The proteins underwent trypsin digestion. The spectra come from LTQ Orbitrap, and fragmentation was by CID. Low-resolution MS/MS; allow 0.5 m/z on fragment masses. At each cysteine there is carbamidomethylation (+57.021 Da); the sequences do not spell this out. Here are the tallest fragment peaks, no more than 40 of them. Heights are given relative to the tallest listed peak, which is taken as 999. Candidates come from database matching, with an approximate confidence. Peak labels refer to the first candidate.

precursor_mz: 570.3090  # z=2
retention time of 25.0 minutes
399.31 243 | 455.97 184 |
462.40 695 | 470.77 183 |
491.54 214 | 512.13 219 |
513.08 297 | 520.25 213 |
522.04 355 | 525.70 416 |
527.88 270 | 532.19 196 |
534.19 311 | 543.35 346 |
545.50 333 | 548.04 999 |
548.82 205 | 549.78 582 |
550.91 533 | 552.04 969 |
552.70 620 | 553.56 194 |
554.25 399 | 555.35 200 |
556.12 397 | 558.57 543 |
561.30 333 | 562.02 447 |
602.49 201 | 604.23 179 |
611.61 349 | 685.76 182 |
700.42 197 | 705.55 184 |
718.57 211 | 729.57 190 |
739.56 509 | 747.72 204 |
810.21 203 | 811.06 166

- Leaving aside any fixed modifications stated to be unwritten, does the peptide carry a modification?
  Negative.

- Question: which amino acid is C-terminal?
  Lysine, K.

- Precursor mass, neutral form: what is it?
  By the relation M = (m/z − 1.00728) × 2, M is 1138.603 Da.

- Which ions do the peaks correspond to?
  399.31 (y3+) | 462.40 (y8++) | 561.30 (prec-H2O++) | 611.61 (y5+) | 739.56 (y6+)

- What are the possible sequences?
  1. TDLAQVIHDK	high, 99%

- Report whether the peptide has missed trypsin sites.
  None present.

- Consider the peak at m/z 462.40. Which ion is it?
  Ion: y8++. m/z: 462.40. Corresponds to the last 8 residues (LAQVIHDK), charge 2+.